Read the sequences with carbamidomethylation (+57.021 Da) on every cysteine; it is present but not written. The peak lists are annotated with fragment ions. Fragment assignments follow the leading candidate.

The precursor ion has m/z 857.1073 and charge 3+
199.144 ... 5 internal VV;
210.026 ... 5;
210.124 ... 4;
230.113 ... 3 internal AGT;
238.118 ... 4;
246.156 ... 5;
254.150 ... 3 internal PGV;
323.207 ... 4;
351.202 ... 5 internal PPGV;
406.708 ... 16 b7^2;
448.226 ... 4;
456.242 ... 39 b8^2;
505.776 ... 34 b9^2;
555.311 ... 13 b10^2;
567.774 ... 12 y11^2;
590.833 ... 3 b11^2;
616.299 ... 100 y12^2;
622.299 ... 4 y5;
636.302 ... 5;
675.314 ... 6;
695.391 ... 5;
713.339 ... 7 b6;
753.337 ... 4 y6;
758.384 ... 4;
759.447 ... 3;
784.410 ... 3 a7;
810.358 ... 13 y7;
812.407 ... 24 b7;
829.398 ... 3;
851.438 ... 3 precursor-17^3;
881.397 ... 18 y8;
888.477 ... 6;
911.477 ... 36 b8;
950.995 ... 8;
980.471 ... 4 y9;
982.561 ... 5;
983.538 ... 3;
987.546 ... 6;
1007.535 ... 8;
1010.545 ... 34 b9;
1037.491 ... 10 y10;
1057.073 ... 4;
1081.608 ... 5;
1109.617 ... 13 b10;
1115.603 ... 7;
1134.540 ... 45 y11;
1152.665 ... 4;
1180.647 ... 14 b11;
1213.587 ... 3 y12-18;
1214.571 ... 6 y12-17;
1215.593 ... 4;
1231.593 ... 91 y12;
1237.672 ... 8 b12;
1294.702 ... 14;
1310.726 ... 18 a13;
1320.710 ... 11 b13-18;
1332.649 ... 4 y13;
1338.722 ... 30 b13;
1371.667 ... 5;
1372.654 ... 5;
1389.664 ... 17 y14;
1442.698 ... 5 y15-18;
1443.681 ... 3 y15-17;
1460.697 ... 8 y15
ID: CRPGELVVVVAGTPPGVAGMTNTMR
ID confidence: 99%
Matched intensity: 83%; Backbone bonds with an ion: 15 of 24; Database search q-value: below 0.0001; Protein's organism: Frankia alni

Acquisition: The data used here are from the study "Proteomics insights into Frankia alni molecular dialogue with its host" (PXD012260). Origin (species): Frankia alni ACN14a. Recorded for this sample: strain: ACN14a. The peptides result from digestion with trypsin. Run on Q Exactive.